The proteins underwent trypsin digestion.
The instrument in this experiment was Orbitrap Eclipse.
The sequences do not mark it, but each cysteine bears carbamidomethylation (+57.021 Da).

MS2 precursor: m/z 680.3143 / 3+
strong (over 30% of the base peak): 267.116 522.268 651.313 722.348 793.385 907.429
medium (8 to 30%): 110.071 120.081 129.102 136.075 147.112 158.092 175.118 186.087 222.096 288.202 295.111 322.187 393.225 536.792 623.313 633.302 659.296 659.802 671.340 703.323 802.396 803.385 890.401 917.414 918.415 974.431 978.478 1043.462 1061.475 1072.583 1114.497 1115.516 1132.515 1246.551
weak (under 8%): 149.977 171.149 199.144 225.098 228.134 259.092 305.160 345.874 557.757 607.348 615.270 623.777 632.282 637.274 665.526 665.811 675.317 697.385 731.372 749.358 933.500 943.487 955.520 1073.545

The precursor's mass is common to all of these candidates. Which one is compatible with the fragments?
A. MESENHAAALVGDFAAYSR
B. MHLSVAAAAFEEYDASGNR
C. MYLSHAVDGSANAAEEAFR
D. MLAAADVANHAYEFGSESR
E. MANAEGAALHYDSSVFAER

C = MYLSHAVDGSANAAEEAFR. Ion types: b and y; matched: 1 for A, 1 for B, 20 for C, 2 for D and 2 for E.

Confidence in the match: 0.99
Peak assignments:
ion	m/z
Imm-H	110.071
Imm-F	120.081
Imm-Y	136.075
y1-NH3	158.092
y1	175.118
internal-AN	186.087
internal-SH	225.098
internal-EE	259.092
a2	267.116
b2	295.111
y2-NH3	305.160
y2	322.187
y3	393.225
y4	522.268
b11-H2O 2+	557.757
b12-NH3 2+	615.270
b12 2+	623.777
b5	632.282
y5-H2O	633.302
y5	651.313
b13 2+	659.296
y13-H2O 2+	659.802
b6	703.323
y6	722.348
y7	793.385
b7	802.396
y8-NH3	890.401
y8	907.429
b8	917.414
b9	974.431
y9	978.478
b10-H2O	1043.462
b10	1061.475
b11-H2O	1114.497
b11	1132.515
b12	1246.551